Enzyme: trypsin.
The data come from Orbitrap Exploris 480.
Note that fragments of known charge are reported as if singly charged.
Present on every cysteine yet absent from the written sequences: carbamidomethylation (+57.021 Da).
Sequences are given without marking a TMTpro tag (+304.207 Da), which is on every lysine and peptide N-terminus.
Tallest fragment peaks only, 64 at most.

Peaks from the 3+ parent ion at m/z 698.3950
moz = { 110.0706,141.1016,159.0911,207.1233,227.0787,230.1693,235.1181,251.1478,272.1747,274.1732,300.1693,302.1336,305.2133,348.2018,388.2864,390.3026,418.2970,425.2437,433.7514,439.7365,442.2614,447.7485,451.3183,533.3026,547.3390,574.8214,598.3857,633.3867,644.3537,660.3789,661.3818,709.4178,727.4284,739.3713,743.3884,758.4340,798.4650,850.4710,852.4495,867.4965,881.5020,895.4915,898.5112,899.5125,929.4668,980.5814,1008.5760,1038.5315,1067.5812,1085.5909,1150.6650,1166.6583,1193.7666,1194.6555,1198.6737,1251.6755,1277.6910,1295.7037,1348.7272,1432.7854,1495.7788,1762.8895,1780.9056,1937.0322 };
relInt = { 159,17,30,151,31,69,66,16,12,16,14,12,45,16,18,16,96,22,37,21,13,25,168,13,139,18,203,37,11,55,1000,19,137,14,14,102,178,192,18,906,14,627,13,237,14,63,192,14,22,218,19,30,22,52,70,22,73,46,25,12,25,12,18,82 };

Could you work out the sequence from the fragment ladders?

The precursor appears at m/z 698.3950 with charge 3+; its neutral mass is 2092.163 Da.

The y ions, taken from the C-terminus, build up from water plus a proton (19.018):
y1 451.3183: +432.3005 = K(+304.21)
y2 598.3857: +147.0674 = F
y3 727.4284: +129.0427 = E
y4 798.4650: +71.0366 = A
y5 899.5125: +101.0475 = T
y6 1085.5909: +186.0784 = W
y7 1198.6737: +113.0828 = L/I
y9 1432.7854: +234.1117 = a gap consistent with A + Y, or F + S, or H + P
Step from the final y ion to the whole peptide (MH+): 660.39 = a gap, left open

b ions read from the N-terminal end; the starting point is a proton (1.007):
b1 418.2970: +417.2897 = L/I with the terminal +304.21
b2 547.3390: +129.0420 = E
b3 661.3818: +114.0428 = N
b4 758.4340: +97.0522 = P
b5 895.4915: +137.0575 = H
b6 1008.5760: +113.0845 = L/I
b7 1194.6555: +186.0795 = W
b8 1295.7037: +101.0482 = T
b10 1495.7788: +200.0751 = a gap consistent with A + E
What is left from the last b ion to MH+ less water: 579.38 = a gap consistent with F + K(+304.21)

Peptide matched to the spectrum: LENPHLWTAEFK, computed mass 2092.160 Da. Caveat: nothing in these steps tells L from I.

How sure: confident, 99%
What each peak is: 451.3183 = y1 | 598.3857 = y2 | 727.4284 = y3 | 798.4650 = y4 | 899.5125 = y5 | 1085.5909 = y6 | 1198.6737 = y7 | 1432.7854 = y9 | 418.2970 = b1 | 547.3390 = b2 | 661.3818 = b3 | 758.4340 = b4 | 895.4915 = b5 | 1008.5760 = b6 | 1194.6555 = b7 | 1295.7037 = b8 | 1495.7788 = b10 | 709.4178 = y3-18 | 881.5020 = y5-18 | 1067.5812 = y6-18 | 644.3537 = b3-17 | 439.7365 = b5-17^2 | 1277.6910 = b8-18 | 1348.7272 = b9-18 | 390.3026 = a1 | 633.3867 = a3 | 867.4965 = a5 | 980.5814 = a6 | 1166.6583 = a7 | 207.1233 = int(PH-28) | 235.1181 = int(PH) | 251.1478 = int(HL) | 272.1747 = int(LW-28) | 300.1693 = int(LW) | 302.1336 = int(TAE) | 348.2018 = int(PHL) | 110.0706 = imm H | 159.0911 = imm W | 305.2133 = cleaved tag